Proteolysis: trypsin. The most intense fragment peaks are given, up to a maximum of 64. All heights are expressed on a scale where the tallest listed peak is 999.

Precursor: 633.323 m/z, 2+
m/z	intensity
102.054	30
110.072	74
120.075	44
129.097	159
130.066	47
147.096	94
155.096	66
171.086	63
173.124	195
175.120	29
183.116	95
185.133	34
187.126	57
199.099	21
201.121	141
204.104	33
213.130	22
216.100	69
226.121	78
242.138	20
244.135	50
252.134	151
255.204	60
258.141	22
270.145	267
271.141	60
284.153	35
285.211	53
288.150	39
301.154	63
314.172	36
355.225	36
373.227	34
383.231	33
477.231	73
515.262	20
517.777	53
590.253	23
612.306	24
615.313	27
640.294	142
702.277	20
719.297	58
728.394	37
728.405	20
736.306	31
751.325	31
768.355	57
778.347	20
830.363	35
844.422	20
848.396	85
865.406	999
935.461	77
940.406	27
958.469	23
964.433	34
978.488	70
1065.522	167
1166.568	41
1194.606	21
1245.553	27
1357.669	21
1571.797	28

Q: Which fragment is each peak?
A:
- 477.23: y4
- 640.29: y5 +Y
- 768.36: y6 +Q
- 865.41: y7 +P
- 978.49: y8 +L
- 1065.52: y9 +S
- 1166.57: y10 +T
- 201.12: b2 +VT
- 751.33: y6-NH3
- 270.15: b3-H2O
- 383.23: b4-H2O
- 226.12: PQ internal
- 590.25: PQYSN internal
- 719.30: PQYSNE internal
- 102.05: immonium E

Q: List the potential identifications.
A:
1) VTSLPQYSNEK [99%]

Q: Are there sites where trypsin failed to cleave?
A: None were missed.

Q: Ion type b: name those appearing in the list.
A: b2.

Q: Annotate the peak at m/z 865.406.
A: You are looking at y7 at m/z 865.406, which corresponds to the last 7 residues (PQYSNEK), charge 1+.

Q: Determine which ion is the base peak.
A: m/z 865.406 = y7; the last 7 residues (PQYSNEK), charge 1+.